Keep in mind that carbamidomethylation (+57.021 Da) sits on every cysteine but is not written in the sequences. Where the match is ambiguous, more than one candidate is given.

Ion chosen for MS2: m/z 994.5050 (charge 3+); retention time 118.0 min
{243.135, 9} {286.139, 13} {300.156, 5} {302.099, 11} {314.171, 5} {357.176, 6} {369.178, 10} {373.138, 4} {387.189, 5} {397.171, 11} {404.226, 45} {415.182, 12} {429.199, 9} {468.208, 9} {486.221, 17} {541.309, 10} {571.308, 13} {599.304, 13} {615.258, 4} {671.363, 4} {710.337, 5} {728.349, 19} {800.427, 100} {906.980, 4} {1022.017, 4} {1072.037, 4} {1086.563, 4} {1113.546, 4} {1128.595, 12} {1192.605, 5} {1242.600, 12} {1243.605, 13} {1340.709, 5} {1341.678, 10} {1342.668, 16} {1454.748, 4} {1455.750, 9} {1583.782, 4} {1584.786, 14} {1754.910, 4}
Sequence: AIEDGLELVETGLADDVRVADPLADAASR, probability 90%
Formula: C126H209N35O48 | Calculated monoisotopic mass: 2980.4989 Da | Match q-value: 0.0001 | Precursor neutral mass: 2980.493 Da
Matched peaks: y4+ = 404.226, y8+ = 800.427, y14+ = 1455.750, y17+ = 1754.910, b3+ = 314.171, b4+ = 429.199, b5+ = 486.221, b6+ = 599.304, b7+ = 728.349, b5-H2O+ = 468.208, b7-H2O+ = 710.337, a6+ = 571.308, int(IE) = 243.135, int(DGL) = 286.139, int(GLE) = 300.156, int(EDG) = 302.099, int(GLAD) = 357.176, int(VETG) = 387.189, int(IEDG) = 415.182

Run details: Material from Microbacterium sp. was analysed. Sample details: strain: HG3. The digesting enzyme was trypsin. MS instrument: Q Exactive HF.